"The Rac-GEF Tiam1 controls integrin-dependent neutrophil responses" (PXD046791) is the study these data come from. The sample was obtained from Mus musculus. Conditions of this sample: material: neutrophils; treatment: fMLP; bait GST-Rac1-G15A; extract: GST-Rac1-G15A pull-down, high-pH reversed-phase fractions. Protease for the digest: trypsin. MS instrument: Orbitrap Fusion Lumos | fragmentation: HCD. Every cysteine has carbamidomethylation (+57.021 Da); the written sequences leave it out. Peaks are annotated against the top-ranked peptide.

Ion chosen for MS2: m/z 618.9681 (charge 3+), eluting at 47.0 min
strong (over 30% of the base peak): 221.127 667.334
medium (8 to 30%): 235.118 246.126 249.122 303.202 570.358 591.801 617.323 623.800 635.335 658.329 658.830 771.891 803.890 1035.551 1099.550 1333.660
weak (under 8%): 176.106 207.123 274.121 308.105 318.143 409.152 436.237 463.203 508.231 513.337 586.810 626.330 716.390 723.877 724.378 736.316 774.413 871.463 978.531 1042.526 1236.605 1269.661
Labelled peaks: 207.123 = int. PH-CO | 221.127 = a2 | 235.118 = int. PH | 246.126 = int. CI-CO | 249.122 = b2 | 274.121 = int. CI | 303.202 = y3 | 308.105 = int. FC | 409.152 = b3 | 436.237 = y9++ | 463.203 = int. PHGGGG | 508.231 = int. CIPH | 513.337 = y5 | 570.358 = y6 | 635.335 = y15-CH4SO++ | 667.334 = y15++ | 723.877 = y16++ | 724.378 = y16++ M+1 | 771.891 = y17-CH4SO++ | 774.413 = y8 | 803.890 = y17++ | 871.463 = y9 | 978.531 = y12-CH4SO | 1035.551 = y13-CH4SO | 1042.526 = y12 | 1099.550 = y13 | 1236.605 = y14 | 1269.661 = y15-CH4SO | 1333.660 = y15
First choice: TFCIPHGGGGPGM[Oxidation]GPIGVK 0.99
PTMs: oxidation on M13
Elemental formula: C81H127N23O23S2
Calculated mass: 1853.8917 Da
Backbone bonds with an ion: 11 of 18
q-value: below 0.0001
Species: Mus musculus